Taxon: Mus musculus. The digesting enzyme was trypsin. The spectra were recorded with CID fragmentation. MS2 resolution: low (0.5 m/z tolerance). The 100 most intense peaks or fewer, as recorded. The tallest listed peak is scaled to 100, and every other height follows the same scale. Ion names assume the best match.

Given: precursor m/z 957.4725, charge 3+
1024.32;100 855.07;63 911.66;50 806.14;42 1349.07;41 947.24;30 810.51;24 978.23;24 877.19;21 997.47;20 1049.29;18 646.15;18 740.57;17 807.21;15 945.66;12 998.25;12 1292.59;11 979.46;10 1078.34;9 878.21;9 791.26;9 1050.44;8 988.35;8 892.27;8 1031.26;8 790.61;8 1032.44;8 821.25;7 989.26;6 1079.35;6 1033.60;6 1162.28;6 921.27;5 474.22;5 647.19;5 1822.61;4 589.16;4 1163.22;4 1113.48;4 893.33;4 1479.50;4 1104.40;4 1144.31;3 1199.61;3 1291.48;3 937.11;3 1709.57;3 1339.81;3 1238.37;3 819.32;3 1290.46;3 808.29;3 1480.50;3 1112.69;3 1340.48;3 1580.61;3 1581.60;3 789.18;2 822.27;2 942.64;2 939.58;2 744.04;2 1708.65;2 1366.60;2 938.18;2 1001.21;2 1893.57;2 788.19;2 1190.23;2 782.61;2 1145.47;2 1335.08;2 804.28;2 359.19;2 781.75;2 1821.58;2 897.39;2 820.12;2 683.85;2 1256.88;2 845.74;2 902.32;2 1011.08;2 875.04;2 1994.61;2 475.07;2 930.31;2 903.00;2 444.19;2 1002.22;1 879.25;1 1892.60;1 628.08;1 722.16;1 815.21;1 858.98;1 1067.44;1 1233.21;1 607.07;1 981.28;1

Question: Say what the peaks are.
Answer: y4 at 474.22 | y6 at 646.15 | y7 at 806.14 | y8 at 877.19 | y9 at 978.23 | y10 at 1049.29 | y11 at 1162.28 | y13 at 1290.46 | b5 at 821.25 | b6 at 892.27 | b7 at 1078.34 | b8 at 1238.37 | b9 at 1366.60 | b10 at 1479.50 | b11 at 1580.61 | b11++ at 791.26 | b12++ at 819.32 | b13 at 1708.65 | b13++ at 855.07 | b14++ at 911.66 | b15++ at 947.24 | b16++ at 997.47 | b22++ at 1292.59 | b23++ at 1349.07 | y7-NH3 at 789.18 | y10-H2O at 1031.26 | y11-H2O at 1144.31 | b12-H2O++ at 810.51 | b16-H2O++ at 988.35 | b17-H2O++ at 1024.32 | y4 M+1 at 475.07 | y6 M+1 at 647.19 | y7 M+1 at 807.21 | b5 M+1 at 822.27 | y8 M+1 at 878.21 | b6 M+1 at 893.33 | b7 M+1 at 1079.35 | y11-H2O M+1 at 1145.47 | y11 M+1 at 1163.22 | b10 M+1 at 1480.50 | b11 M+1 at 1581.60

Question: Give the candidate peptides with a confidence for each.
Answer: (+229.16)-TIYDVAWC(+57.02)QLTGALATAC(+57.02)GDDAIR
ID confidence: secure

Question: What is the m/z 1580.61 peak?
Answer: The peak at m/z 1580.61 belongs to b11, i.e. the first 11 residues (TIYDVAWCQLT), charge 1+.

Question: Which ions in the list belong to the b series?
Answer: b5, b6, b7, b8, b9, b10, b11, b12, b13, b14, b15, b16, b22 and b23.

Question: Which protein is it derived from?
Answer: Probable cytosolic iron-sulfur protein assembly protein CIAO1 (Ciao1, Q99KN2), residues 254 to 277.